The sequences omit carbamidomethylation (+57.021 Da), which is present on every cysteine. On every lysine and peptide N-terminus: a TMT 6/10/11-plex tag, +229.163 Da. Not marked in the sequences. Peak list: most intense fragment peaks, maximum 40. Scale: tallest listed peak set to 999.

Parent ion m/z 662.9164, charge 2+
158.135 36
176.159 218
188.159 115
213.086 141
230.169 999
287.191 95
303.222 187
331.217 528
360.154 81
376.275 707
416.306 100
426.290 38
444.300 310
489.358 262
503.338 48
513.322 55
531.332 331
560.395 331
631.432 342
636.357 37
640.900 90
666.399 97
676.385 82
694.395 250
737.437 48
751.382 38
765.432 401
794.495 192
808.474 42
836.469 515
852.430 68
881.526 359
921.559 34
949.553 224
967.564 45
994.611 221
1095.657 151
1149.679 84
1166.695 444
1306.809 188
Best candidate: TLSYAAIK
Match probability: 99%
Other possibilities: none close
Mods: only the fixed ones | Precursor error: +1.1 ppm | Bonds covered: 7 of 7 | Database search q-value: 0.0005 | Source protein: Tight junction protein ZO-1 (NEMVEDRAFT_v1g242549, A7S398) | Residues: 304-311 | Organism: Nematostella vectensis | Measured neutral mass: 1323.818 Da | Order not fixed by the main ion series: none
Peak assignments: 376.28 = y1 | 489.36 = y2 | 560.40 = y3 | 631.43 = y4 | 794.50 = y5 | 881.53 = y6 | 994.61 = y7 | 331.22 = b1 | 444.30 = b2 | 531.33 = b3 | 694.40 = b4 | 765.43 = b5 | 836.47 = b6 | 949.55 = b7 | 426.29 = b2-H2O | 513.32 = b3-H2O | 676.39 = b4-H2O | 303.22 = a1 | 416.31 = a2 | 503.34 = a3 | 666.40 = a4 | 737.44 = a5 | 808.47 = a6 | 921.56 = a7 | 230.17 = intact tag

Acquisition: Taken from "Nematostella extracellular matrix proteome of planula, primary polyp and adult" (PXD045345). Taxon: Nematostella vectensis. Sample details: material: decellularized mesoglea (extracellular matrix). Peptides were generated by digestion with trypsin. Instrument | Q Exactive.